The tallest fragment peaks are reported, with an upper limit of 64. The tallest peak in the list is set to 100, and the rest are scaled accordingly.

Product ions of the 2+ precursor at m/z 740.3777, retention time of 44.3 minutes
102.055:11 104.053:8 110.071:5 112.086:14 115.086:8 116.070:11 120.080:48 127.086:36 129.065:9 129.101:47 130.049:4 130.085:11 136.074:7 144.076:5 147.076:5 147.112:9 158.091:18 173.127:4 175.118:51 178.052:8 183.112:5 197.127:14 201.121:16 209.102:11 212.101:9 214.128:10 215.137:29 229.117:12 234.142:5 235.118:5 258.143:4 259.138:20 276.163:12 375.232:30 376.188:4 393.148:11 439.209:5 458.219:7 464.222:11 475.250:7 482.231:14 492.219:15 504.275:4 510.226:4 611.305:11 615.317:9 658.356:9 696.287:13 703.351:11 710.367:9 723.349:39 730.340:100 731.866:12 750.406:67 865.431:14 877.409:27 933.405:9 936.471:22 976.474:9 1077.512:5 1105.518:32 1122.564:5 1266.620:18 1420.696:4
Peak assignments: 102.055 (immonium E), 112.086 (immonium R-NH3), 120.080 (immonium F), 158.091 (y1-NH3), 173.127 (int. VT-CO), 175.118 (y1), 183.112 (int. VT-H2O), 201.121 (int. VT), 214.128 (b1), 229.117 (int. VE), 258.143 (int. SVA), 259.138 (y2-NH3), 276.163 (y2), 375.232 (y3), 439.209 (b8++), 475.250 (int. FVEV), 504.275 (y4), 615.317 (b6), 730.340 (b7), 731.866 (p-NH3++), 750.406 (y6), 865.431 (y7), 877.409 (b8), 936.471 (y8), 976.474 (b9), 1105.518 (b10), 1122.564 (y10), 1266.620 (y12)
Ranked matches:
  [Carbamidomethyl]-RGSSVADFVEVTR (prob. 75%)
Measured neutral mass: 1478.741 Da

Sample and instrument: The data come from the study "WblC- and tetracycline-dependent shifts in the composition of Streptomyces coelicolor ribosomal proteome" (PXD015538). Derived from Streptomyces coelicolor A3(2). Experimental condition: strain: A3(2); material: 70S ribosome fraction; genotype: wild type; treatment: untreated. Proteins were subjected to digestion with trypsin. Acquired on Q Exactive with HCD.